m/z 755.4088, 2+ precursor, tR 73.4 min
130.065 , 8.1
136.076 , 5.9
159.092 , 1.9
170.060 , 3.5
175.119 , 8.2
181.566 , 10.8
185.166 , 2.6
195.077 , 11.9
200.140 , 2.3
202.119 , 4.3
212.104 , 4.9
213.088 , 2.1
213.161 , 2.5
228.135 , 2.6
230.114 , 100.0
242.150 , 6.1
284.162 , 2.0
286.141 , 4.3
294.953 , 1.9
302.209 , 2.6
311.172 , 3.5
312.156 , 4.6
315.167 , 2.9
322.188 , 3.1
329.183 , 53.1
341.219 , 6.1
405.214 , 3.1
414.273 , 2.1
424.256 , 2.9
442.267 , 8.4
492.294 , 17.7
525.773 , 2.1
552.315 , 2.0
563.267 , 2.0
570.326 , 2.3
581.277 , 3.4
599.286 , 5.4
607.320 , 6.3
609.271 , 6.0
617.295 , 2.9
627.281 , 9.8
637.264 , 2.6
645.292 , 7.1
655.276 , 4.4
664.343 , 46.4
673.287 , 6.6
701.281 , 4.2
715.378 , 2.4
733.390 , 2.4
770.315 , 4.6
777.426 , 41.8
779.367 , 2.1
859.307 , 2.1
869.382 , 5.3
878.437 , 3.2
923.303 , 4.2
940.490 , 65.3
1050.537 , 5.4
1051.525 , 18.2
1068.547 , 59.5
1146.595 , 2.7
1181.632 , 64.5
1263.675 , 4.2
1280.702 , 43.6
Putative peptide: TQVLQYLGDK(+42.01)FR (0.99)
PTMs: acetylation on K10
Elemental formula: C69H108N18O20
Calculated mass: 1508.7987 Da
Precursor mass error: +2.9 ppm
Share of listed intensity explained: 83%
Bonds covered: 10 of 11
Precursor neutral mass: 1508.803 Da
Order not shown by the fragments: T1-Q2
Labelled peaks: [(136.076, "immonium Y"), (175.119, "y1+"), (185.166, "internal VL-CO"), (200.140, "internal QV-CO"), (202.119, "a2+"), (212.104, "b2-H2O+"), (213.088, "b2-NH3+"), (213.161, "internal VL"), (228.135, "internal QV"), (230.114, "b2+"), (242.150, "internal LQ"), (286.141, "internal DK(+42.01)"), (311.172, "b3-H2O+"), (312.156, "b3-NH3+"), (322.188, "y2+"), (329.183, "b3+"), (341.219, "internal QVL"), (405.214, "internal LQY"), (414.273, "a4+"), (424.256, "b4-H2O+"), (442.267, "b4+"), (492.294, "y3+"), (525.773, "y8-H2O++"), (552.315, "b5-H2O+"), (570.326, "b5+"), (607.320, "y4+"), (664.343, "y5+"), (715.378, "b6-H2O+"), (733.390, "b6+"), (777.426, "y6+"), (940.490, "y7+"), (1050.537, "y8-H2O+"), (1051.525, "y8-NH3+"), (1068.547, "y8+"), (1181.632, "y9+"), (1263.675, "y10-NH3+"), (1280.702, "y10+")]

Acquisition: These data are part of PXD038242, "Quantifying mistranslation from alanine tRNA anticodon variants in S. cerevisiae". The specimen is from Saccharomyces cerevisiae. Recorded for this sample: material: cells; medium: medium lacking leucine and uracil. The sample was digested using trypsin. Spectra were recorded on Orbitrap Eclipse using HCD fragmentation.